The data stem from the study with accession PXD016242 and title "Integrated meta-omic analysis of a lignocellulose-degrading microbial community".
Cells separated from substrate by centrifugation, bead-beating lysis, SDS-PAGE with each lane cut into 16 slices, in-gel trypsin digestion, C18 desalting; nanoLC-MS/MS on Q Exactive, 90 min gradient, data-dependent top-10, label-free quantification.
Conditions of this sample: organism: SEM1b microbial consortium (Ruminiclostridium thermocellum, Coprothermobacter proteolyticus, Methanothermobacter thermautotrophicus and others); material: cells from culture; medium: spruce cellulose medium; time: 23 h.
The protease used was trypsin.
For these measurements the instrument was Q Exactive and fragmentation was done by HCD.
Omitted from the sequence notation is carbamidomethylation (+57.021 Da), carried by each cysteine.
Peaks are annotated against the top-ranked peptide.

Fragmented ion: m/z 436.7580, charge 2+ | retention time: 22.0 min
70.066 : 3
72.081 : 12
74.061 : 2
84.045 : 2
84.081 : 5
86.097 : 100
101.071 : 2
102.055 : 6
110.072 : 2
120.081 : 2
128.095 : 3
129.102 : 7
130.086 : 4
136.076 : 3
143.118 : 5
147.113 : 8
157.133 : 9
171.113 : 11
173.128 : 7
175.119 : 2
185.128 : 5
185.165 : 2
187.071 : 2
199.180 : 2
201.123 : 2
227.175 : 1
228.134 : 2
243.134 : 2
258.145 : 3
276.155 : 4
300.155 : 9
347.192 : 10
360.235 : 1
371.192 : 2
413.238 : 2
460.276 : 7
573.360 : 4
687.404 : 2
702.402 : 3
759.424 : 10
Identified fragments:
m/z 147.113: y1
m/z 276.155: y2
m/z 347.192: y3
m/z 460.276: y4
m/z 573.360: y5
m/z 702.402: y6
m/z 759.424: y7
m/z 171.113: b2
m/z 300.155: b3
m/z 413.238: b4
m/z 129.102: y1-H2O
m/z 130.086: y1-NH3
m/z 258.145: y2-H2O
m/z 143.118: a2
m/z 157.133: internal-IA-CO
m/z 185.128: internal-IA
m/z 187.071: internal-GE
m/z 199.180: internal-II-CO
m/z 227.175: internal-II
m/z 243.134: internal-EI
m/z 84.045: imm(E-H2O)
m/z 84.081: imm(K-NH3)
m/z 86.097: imm(L/I)
m/z 102.055: imm(E)
Candidate sequences: {"LGEIIAEK": "99%"}
PTMs: none
Monoisotopic mass: 871.5015 Da
Matched intensity: 82%
Bonds covered: 7 of 7
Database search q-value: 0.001
Measured neutral mass: 871.501 Da
Order not shown by the fragments: none